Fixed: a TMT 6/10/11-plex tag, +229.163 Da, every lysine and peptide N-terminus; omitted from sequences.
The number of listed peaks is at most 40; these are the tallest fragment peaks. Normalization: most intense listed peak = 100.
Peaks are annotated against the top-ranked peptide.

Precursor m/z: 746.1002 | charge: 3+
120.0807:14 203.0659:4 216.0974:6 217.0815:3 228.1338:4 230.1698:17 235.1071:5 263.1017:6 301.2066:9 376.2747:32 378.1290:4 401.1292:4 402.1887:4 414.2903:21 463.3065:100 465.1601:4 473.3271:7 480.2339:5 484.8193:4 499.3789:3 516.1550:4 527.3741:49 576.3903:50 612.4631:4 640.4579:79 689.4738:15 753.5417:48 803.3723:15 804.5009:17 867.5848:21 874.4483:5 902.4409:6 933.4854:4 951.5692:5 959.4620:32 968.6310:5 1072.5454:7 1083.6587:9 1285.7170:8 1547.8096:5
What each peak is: 376.2747 is y1 +K | 463.3065 is y2 +S | 576.3903 is y3 +I | 689.4738 is y4 +L | 804.5009 is y5 +D | 951.5692 is y6 +F | 301.2066 is b1 +A | 414.2903 is b2 +L | 527.3741 is b3 +L | 640.4579 is b4 +L | 753.5417 is b5 +L | 867.5848 is b6 +N | 968.6310 is b7 +T | 1083.6587 is b8 +D | 1285.7170 is b10 +SD | 1547.8096 is b12 +FD | 499.3789 is a3 | 612.4631 is a4 | 203.0659 is internal DS | 216.0974 is internal NT | 217.0815 is internal TD | 228.1338 is internal LN | 235.1071 is internal DF-CO | 263.1017 is internal DF | 378.1290 is internal DFD | 465.1601 is internal DSDF | 120.0807 is F immonium | 230.1698 is cleaved tag
Best candidate: ALLLLNTDSDFDLISK - confident, 99%
Elemental formula: C96[13C]8H172N20[15N]2O31; Precursor mass error: +0.9 ppm; Backbone bonds with an ion: 14 of 15; From protein: Lethal (3) 80Fj, isoform A (l(3)80Fj, Q7PLL6); Position in protein: 962-977; Taxon: Drosophila melanogaster; Measured neutral mass: 2235.279 Da

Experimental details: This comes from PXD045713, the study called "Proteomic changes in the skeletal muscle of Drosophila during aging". Species: Drosophila melanogaster. Experimental condition: run type: fraction series; strain: w1118; material: thorax (skeletal muscle), male; mixed conditions: age 1 week and 8 weeks; fraction: 10. For digestion, trypsin was used. For these measurements the instrument was Orbitrap Fusion and fragmentation was done by HCD.